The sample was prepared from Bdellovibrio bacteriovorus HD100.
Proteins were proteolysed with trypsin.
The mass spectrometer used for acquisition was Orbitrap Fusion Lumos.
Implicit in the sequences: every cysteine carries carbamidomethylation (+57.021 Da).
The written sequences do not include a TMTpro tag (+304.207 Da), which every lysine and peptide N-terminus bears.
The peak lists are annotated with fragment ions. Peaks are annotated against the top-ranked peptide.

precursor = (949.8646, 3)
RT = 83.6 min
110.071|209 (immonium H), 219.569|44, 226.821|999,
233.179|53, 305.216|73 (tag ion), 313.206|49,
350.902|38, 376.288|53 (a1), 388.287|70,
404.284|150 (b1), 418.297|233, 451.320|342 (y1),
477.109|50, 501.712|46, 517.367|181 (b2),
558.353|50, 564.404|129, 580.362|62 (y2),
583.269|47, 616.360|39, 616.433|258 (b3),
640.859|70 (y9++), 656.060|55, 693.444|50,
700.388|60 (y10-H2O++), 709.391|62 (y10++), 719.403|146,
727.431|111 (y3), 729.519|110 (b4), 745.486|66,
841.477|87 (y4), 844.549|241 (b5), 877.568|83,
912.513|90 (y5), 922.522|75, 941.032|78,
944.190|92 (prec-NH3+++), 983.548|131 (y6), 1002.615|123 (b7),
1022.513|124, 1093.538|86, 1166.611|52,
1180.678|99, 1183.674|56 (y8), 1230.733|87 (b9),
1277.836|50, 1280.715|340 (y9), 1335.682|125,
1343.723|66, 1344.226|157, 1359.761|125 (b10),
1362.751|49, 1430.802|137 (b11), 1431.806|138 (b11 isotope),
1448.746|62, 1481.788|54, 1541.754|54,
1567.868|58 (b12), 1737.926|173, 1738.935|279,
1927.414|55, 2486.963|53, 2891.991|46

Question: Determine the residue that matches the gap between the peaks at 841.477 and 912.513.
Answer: That is a gap of 71.036, so it matches alanine (A) (residue mass 71.037).

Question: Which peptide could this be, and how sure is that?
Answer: VLVLDTGIDEAHPSLAANFEK (confidence 0.99)

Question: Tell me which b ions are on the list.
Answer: b1, b2, b3, b4, b5, b7, b9, b10, b11 and b12.